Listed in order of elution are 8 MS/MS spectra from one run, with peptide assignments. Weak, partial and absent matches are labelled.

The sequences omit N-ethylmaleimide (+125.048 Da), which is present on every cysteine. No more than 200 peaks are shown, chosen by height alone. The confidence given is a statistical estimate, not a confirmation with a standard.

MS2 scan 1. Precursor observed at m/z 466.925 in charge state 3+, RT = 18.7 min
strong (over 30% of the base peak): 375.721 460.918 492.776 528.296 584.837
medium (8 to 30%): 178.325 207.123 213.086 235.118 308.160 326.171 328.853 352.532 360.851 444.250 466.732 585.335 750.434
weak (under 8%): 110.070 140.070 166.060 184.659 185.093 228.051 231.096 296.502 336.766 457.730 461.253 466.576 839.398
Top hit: no confident match

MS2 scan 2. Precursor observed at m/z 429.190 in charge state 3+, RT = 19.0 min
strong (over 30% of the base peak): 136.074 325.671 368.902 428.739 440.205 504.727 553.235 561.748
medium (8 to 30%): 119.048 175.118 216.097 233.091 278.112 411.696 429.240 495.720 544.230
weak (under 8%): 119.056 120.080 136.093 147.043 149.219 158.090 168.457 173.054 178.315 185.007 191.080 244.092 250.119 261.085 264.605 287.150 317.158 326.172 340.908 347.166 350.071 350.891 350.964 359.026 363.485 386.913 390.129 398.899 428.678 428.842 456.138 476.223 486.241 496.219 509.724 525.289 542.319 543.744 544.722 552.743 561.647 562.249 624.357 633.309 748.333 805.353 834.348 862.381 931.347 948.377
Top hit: YNEGGDFRGDR (0.98)
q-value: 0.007
Explained peaks: 120.080 -> immonium F, 136.074 -> immonium Y, 158.090 -> y1-NH3, 173.054 -> internal GD, 175.118 -> y1, 216.097 -> internal NE-CO, 244.092 -> internal NE, 250.119 -> a2, 261.085 -> b2-NH3, 278.112 -> b2, 317.158 -> y5-NH3++, 325.671 -> y5++, 326.172 -> y5++ M+1, 347.166 -> y3, 390.129 -> b3-NH3, 411.696 -> y7++, 440.205 -> y8++, 476.223 -> internal GDFR, 486.241 -> y4-NH3, 495.720 -> y9-H2O++, 496.219 -> y9-H2O++ M+1, 504.727 -> y9++, 552.743 -> y10-H2O++, 553.235 -> y10-NH3++, 561.748 -> y10++, 562.249 -> y10++ M+1, 633.309 -> y5-NH3, 748.333 -> y6-NH3, 805.353 -> y7-NH3, 862.381 -> y8-NH3

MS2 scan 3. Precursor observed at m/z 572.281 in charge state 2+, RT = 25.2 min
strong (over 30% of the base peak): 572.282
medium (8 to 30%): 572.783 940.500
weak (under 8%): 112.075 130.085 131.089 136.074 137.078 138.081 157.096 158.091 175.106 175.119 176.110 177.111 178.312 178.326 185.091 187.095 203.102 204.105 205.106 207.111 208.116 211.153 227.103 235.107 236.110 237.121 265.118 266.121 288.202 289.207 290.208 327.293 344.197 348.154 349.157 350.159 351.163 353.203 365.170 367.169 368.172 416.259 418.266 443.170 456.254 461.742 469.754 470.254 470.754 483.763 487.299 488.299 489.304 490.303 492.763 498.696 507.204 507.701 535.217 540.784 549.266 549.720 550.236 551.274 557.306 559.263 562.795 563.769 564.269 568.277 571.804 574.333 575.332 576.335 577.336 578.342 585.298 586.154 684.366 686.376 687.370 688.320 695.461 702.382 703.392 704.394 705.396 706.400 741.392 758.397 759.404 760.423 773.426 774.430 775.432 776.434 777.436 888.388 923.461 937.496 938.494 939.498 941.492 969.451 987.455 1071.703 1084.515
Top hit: RVAEEVGCR (0.95)
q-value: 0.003
Explained peaks: 158.091 -> y1-NH3, 175.119 -> y1, 443.170 -> y3-NH3, 456.254 -> b4, 557.306 -> a5, 559.263 -> y4, 563.769 -> precursor-NH3++, 564.269 -> precursor-NH3++ M+1, 568.277 -> b5-NH3, 572.282 -> precursor++, 572.783 -> precursor++ M+1, 585.298 -> b5, 684.366 -> b6, 688.320 -> y5, 741.392 -> b7, 888.388 -> y7, 969.451 -> b8, 987.455 -> y8

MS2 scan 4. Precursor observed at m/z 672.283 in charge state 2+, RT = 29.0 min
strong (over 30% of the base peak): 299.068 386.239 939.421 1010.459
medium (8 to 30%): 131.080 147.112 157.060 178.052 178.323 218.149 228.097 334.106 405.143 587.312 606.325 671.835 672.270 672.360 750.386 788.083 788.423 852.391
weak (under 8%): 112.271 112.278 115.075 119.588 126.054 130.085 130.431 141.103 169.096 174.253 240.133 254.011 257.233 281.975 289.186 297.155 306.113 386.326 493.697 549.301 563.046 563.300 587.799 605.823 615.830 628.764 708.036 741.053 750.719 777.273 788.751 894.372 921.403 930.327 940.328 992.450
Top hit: unassigned

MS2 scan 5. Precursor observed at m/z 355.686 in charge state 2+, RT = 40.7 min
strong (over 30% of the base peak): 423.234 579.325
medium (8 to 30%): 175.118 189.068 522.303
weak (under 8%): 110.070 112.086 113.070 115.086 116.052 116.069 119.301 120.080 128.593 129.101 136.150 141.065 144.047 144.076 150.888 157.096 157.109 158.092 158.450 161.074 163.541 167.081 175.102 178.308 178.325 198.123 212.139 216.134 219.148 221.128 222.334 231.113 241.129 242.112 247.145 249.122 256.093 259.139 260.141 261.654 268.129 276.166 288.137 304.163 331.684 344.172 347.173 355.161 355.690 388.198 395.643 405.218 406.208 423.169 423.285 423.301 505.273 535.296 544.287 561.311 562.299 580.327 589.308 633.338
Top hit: no reliable match

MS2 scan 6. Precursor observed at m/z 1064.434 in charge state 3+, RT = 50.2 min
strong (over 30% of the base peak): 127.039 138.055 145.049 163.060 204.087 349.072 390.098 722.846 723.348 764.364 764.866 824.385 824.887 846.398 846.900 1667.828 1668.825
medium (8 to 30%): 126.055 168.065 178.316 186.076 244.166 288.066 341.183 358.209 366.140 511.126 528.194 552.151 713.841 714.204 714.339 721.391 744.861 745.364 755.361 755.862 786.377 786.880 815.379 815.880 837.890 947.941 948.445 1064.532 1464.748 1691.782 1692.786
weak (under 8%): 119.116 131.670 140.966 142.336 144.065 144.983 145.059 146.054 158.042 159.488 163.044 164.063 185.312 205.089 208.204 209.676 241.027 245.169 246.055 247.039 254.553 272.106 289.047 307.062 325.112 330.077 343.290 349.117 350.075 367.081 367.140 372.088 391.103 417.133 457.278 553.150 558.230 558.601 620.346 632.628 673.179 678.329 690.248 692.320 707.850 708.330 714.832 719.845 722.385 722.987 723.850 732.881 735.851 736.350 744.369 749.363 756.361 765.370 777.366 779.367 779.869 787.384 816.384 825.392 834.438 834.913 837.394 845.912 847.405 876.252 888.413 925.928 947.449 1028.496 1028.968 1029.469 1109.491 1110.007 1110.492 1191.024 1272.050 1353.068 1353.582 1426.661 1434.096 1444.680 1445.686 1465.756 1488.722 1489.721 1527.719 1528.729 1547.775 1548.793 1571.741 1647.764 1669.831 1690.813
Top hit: none found

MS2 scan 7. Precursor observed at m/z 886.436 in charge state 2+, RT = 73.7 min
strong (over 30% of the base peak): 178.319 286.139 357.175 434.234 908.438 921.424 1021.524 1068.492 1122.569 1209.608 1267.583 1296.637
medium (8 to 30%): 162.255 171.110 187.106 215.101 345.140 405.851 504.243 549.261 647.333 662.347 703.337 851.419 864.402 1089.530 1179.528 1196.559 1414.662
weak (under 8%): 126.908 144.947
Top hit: STSSLSSTLGGFGGLGGMR (0.90)
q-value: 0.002
Explained peaks: 345.140 -> b4-H2O, 647.333 -> y7, 851.419 -> y9, 908.438 -> y10, 1021.524 -> y11, 1122.569 -> y12, 1209.608 -> y13, 1296.637 -> y14

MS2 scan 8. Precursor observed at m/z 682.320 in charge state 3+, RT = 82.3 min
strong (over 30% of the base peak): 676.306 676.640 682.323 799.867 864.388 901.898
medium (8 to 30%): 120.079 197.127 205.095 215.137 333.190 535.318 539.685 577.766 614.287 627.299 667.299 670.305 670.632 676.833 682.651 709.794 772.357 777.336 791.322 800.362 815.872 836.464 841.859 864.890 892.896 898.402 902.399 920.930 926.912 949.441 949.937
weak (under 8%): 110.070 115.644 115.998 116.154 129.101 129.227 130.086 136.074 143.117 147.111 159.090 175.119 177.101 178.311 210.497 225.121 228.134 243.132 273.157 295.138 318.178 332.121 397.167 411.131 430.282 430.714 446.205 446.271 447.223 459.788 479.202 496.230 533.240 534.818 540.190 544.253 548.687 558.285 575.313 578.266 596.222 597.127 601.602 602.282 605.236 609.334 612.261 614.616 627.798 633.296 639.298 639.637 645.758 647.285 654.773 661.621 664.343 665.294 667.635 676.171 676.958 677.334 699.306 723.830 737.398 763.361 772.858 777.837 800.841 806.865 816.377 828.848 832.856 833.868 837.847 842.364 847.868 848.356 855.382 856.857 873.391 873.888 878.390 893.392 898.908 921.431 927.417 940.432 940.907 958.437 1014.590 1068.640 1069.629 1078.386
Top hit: no peptide assigned

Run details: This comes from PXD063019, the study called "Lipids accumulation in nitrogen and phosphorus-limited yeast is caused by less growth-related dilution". The study covers Yarrowia lipolytica and Rhodotorula toruloides. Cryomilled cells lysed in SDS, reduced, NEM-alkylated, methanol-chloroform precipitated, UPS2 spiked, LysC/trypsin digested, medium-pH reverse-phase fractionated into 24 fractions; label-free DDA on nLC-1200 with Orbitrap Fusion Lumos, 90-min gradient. Recorded for this sample: strain: IFO0880; material: cells; method: label-free data-dependent acquisition, Orbitrap Fusion Lumos. The enzyme used for digestion was trypsin. Note that fragmentation was by HCD.